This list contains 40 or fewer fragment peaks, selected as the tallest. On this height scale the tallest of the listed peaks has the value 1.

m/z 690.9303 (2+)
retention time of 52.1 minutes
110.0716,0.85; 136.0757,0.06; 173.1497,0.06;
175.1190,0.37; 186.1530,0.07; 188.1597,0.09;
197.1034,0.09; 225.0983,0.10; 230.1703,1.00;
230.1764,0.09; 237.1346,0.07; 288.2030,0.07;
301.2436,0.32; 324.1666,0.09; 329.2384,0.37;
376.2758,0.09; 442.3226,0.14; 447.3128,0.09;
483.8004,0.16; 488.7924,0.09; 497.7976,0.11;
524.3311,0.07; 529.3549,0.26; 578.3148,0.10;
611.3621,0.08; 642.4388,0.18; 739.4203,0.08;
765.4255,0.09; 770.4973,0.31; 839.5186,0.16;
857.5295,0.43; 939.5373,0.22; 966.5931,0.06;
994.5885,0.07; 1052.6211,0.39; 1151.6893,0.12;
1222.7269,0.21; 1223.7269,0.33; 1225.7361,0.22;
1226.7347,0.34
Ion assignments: 110.0716 [immonium H]; 175.1190 [y1]; 197.1034 [internal SH-CO]; 225.0983 [internal SH]; 230.1703 [whole tag]; 237.1346 [internal HV]; 288.2030 [y2]; 301.2436 [a1]; 324.1666 [internal SHV]; 329.2384 [b1]; 442.3226 [b2]; 488.7924 [b7-H2O++]; 497.7976 [b7++]; 524.3311 [y4]; 529.3549 [b3]; 611.3621 [y5]; 642.4388 [b4]; 739.4203 [y6]; 770.4973 [b5]; 839.5186 [b6-H2O]; 857.5295 [b6]; 939.5373 [y8]; 966.5931 [a7]; 994.5885 [b7]; 1052.6211 [y9]
What it could be: {"[TMT6plex]-VLSIQSHVIR": "very high, 99%"}
Modifications: a TMT 6/10/11-plex tag on the N-terminus; Elemental formula: C59[13C]4H110N17[15N]O16; Monoisotopic mass: 1379.8452 Da; Bond coverage: 9 of 9

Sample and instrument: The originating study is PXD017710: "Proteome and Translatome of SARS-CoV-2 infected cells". Material from Homo sapiens was analysed. The sample: run type: fraction series; material: cells; fraction: 7. Cleavage enzyme: trypsin. The fragmentation method was HCD, and the measurements were made on Q Exactive HF.